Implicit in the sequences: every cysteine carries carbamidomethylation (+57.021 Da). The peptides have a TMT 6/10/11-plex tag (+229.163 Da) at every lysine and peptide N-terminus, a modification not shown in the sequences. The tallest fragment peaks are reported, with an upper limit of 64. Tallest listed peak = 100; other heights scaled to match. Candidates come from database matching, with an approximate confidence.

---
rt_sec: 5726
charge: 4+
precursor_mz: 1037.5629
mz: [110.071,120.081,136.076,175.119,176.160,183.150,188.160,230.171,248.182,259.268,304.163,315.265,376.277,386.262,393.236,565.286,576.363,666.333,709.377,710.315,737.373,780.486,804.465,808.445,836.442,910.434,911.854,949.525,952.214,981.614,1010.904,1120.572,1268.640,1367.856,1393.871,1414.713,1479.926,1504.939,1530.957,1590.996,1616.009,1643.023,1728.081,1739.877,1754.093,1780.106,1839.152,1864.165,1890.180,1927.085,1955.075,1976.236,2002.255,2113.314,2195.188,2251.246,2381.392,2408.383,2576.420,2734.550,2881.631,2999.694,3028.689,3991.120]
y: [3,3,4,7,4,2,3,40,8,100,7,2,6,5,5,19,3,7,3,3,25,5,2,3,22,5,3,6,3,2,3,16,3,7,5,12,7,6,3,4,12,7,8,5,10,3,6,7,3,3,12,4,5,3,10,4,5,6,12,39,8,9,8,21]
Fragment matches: y1 175.119; y2 304.163; y5 710.315; y7 910.434; y9 1120.572; y11 1414.713; y14 1739.877; b1 393.236; b3 565.286; b4 666.333; b5 737.373; b6 836.442; b7 949.525; b17 2408.383; b20^3 911.854; a5 709.377; a6 808.445; PKPLD internal 780.486; imm F 120.081; imm Y 136.076; cleaved tag 230.171
Peptide call: YGDTAVLSTATASKEPKPLDFFPLTVNYEER (confidence 90%)
Modifications: only the fixed ones
Molecular formula: C181[13C]12H299N40[15N]3O57
Matched intensity: 35%
Bond coverage: 13 of 30
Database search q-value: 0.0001
From protein: Polyribonucleotide nucleotidyltransferase (pnp, P50849)
Position in protein: 36-66
Taxon: Bacillus subtilis
Residues whose order the peaks leave open: G2-D3, S8-K17, P18-D20, P23-L24, T25-V26, N27-E29

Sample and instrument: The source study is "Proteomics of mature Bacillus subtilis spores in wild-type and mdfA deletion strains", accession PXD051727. Sample source (organism): Bacillus subtilis PY79. Sample conditions: strain: PY79; material: mature spores; extract: high pH reversed-phase peptide fraction; fraction: 6. For digestion, trypsin was used. The instrument used was Orbitrap Fusion.